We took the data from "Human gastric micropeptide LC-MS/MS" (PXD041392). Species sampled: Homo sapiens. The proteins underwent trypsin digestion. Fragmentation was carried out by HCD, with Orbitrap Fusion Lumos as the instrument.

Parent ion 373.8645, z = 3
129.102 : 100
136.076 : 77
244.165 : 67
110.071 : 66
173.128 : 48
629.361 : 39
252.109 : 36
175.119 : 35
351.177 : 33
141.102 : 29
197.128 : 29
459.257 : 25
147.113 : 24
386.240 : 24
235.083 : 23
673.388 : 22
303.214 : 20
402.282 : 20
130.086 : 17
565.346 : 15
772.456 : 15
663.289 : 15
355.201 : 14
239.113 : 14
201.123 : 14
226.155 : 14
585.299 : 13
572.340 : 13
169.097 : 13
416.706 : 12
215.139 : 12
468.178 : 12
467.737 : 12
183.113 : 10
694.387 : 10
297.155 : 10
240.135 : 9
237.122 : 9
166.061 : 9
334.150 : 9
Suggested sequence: (+26.02)-AAQEEYVKR
How sure: 0.80
Competing matches: something unlisted [0.20]
Measured neutral mass: 1118.572 Da
Peak labels:
136.076  immonium Y
141.102  a2
169.097  b2
175.119  y1
297.155  b3
303.214  y2
402.282  y3
467.737  y7-NH3^2
565.346  y4
694.387  y5